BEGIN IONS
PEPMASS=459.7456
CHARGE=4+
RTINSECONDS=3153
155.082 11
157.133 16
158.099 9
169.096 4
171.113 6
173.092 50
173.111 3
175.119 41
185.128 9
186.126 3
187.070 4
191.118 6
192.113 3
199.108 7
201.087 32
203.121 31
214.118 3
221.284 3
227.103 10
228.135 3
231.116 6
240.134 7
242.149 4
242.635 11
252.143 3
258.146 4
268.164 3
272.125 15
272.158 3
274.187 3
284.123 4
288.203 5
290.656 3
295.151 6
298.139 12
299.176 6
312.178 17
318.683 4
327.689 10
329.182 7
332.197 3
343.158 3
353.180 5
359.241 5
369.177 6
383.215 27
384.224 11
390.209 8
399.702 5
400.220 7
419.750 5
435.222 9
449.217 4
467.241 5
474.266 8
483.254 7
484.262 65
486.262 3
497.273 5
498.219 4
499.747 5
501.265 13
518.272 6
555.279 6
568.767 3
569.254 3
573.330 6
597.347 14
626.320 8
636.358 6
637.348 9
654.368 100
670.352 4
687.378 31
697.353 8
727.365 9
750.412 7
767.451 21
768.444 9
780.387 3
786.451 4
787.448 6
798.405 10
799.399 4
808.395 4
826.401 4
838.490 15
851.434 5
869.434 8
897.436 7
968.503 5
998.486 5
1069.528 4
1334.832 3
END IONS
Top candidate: TAEKAPEAAEALGLTAHR
Est. probability: 99%
Modified residues: none; Theoretical neutral mass: 1834.9537 Da; From protein: Acetyl-coenzyme A carboxylase carboxyl transferase subunit alpha (accA, Q1LPF3); Protein positions: 237-254; Taxon: Cupriavidus metallidurans; Measured neutral mass: 1834.953 Da; Residues the ladder does not order: T1-A2, E3-A5, P6-E7
Fragment ions: 175.12: y1, 312.18: y2, 383.22: y3, 192.11: y3++, 484.26: y4, 242.64: y4++, 597.35: y5, 299.18: y5++, 654.37: y6, 327.69: y6++, 767.45: y7, 384.22: y7++, 838.49: y8, 419.75: y8++, 173.09: b2, 501.27: b5, 727.37: b7, 798.41: b8, 399.70: b8++, 869.43: b9, 435.22: b9++, 998.49: b10, 499.75: b10++, 1069.53: b11, 295.15: y2-NH3, 467.24: y4-NH3, 636.36: y6-H2O, 637.35: y6-NH3, 318.68: y6-H2O++, 155.08: b2-H2O, 284.12: b3-H2O, 483.25: b5-H2O, 290.66: b6-H2O++, 780.39: b8-H2O, 851.43: b9-H2O, 157.13: internal AL-CO, 169.10: internal AP, 171.11: internal LG, 185.13: internal AL, 199.11: internal PE-CO, 201.09: internal AE, 227.10: internal PE, 240.13: internal EK-H2O, 242.15: internal ALG, 258.15: internal EK, 272.13: internal EAA, 298.14: internal APE, 329.18: internal AEK, 343.16: internal AAEA, 369.18: internal APEA, 400.22: internal AEKA, 498.22: internal PEAAE, 569.25: internal PEAAEA

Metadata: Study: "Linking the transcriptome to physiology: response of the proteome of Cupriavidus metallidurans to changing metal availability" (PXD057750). The sample under study is from Cupriavidus metallidurans CH34. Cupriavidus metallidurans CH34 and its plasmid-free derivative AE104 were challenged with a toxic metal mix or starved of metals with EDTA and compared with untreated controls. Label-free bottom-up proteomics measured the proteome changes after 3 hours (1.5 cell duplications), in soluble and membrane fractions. The sample was digested using trypsin. The peptide ions were fragmented by HCD; the mass spectrometer was Orbitrap Exploris 480.